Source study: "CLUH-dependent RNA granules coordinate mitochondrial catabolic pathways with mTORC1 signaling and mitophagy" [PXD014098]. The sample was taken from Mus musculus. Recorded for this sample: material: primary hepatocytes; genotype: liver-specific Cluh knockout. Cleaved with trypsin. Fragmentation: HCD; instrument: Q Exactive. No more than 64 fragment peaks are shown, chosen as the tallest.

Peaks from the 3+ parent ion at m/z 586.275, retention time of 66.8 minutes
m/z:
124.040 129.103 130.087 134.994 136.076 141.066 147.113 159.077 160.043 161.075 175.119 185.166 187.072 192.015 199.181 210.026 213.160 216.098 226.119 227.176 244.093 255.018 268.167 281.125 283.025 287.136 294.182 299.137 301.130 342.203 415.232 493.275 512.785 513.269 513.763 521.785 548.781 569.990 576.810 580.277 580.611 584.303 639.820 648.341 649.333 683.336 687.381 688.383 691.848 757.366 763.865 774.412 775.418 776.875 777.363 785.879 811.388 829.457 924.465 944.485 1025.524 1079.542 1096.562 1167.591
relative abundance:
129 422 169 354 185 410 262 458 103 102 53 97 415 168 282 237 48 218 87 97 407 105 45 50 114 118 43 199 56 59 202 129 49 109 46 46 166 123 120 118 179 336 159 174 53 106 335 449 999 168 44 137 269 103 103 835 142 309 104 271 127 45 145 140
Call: GEGMSQAATIC(+57.02)RSNFK
Confidence: confident
Close rivals: none found
Modifications: carbamidomethylation on C11
Formula: C71H117N23O25S2
Calculated monoisotopic mass: 1755.8032 Da
Backbone bonds with an ion: 10 of 15
From protein: Fumarylacetoacetase (Fah, P35505)
Residues: 305-320
Ions assigned: y1 (147.113), y2 (294.182), y6 (811.388), y7 (924.465), y8 (1025.524), y8²⁺ (513.269), y9 (1096.562), y9²⁺ (548.781), y10 (1167.591), y10²⁺ (584.303), y12²⁺ (691.848), y13²⁺ (757.366), y14²⁺ (785.879), b2 (187.072), b3 (244.093), y1-H2O (129.103), y1-NH3 (130.087), y9-NH3 (1079.542), y11-NH3²⁺ (639.820), y12-NH3²⁺ (683.336), y14-H2O²⁺ (776.875), y14-NH3²⁺ (777.363), a2 (159.077), a3 (216.098), parent-H2O³⁺ (580.277), int. SQA (287.136), parent-H2O³⁺ M+1 (580.611)